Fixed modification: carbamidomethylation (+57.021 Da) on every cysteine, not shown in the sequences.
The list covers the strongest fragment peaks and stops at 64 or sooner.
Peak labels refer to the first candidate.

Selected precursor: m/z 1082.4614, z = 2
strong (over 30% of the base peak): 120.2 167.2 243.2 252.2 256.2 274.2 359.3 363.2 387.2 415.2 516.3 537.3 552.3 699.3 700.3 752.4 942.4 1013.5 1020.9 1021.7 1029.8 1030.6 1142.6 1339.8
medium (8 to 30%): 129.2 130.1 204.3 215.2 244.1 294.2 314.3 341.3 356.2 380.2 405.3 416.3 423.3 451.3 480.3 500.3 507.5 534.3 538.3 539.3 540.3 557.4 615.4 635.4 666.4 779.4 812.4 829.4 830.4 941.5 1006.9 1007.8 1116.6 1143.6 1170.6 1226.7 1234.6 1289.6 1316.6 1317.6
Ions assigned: 294.2 (y(2) +M[Oxidation]K), 423.3 (y(3) +E), 552.3 (y(4) +E), 699.3 (y(5) +F), 812.4 (y(6) +I), 1234.6 (y(9) +CM[Oxidation]D), 274.2 (b(3) +[Acetyl]-SSG), 387.2 (b(4) +I), 516.3 (b(5) +E), 615.4 (b(6) +V), 129.2 (y(1)-H2O), 405.3 (y(3)-H2O), 534.3 (y(4)-H2O), 256.2 (b(3)-H2O), 359.3 (a(4)), 120.2 (Imm-F), 700.3 (y(5) iso1)
Rank 1: [Acetyl]-SSGIEVDSLCM[Oxidation]DIFEEM[Oxidation]K - 0.99
Mods: acetylation on the N-terminus, oxidation on M11 and oxidation on M17 | Precursor error: +1.1 ppm | Bonds covered: 10 of 17 | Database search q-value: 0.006 | Measured neutral mass: 2162.908 Da

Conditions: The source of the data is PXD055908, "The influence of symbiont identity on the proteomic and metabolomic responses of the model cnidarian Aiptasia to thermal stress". Source species: Exaiptasia diaphana. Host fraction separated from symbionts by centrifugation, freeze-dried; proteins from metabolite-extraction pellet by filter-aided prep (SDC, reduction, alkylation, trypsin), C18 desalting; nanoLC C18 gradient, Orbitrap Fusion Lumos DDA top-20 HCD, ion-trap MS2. Conditions of this sample: material: host tissue fraction (symbionts removed). Cleavage enzyme: trypsin. Measured on Orbitrap Fusion Lumos (HCD). Fragment tolerance: 0.5 m/z.